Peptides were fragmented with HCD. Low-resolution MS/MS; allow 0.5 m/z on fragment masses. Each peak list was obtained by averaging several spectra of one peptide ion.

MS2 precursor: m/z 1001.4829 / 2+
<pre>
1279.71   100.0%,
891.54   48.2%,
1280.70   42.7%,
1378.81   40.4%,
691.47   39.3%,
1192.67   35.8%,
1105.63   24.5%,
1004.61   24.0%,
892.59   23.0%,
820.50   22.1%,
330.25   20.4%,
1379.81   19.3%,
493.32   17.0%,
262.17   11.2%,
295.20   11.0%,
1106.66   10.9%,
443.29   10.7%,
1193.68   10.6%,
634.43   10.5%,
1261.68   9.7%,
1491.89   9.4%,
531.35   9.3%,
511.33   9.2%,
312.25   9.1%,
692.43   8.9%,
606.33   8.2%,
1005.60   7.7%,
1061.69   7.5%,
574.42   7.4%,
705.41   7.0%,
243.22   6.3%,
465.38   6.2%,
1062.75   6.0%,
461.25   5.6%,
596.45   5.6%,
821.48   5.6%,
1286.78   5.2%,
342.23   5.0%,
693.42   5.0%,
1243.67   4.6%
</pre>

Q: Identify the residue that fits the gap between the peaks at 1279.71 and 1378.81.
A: Observed difference: 99.10. Matching residue: valine (V). Residue mass: 99.07.

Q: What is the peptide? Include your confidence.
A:
#1 MYSELVSSTIAEGGPFASR, very high

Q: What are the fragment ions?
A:
- y2, 262.17
- b2, 295.20
- b4-H2O, 493.32
- b4, 511.33
- a5, 596.45
- b5-H2O, 606.33
- y6, 634.43
- y7, 691.47
- y7 isotope, 692.43
- b6-H2O, 705.41
- y8, 820.50
- y8 isotope, 821.48
- y9, 891.54
- y9 isotope, 892.59
- y10, 1004.61
- y10 isotope, 1005.60
- y11, 1105.63
- y11 isotope, 1106.66
- y12, 1192.67
- y12 isotope, 1193.68
- y13-H2O, 1261.68
- y13, 1279.71
- y13 isotope, 1280.70
- y14, 1378.81
- y14 isotope, 1379.81
- y15, 1491.89

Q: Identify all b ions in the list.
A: b2 and b4.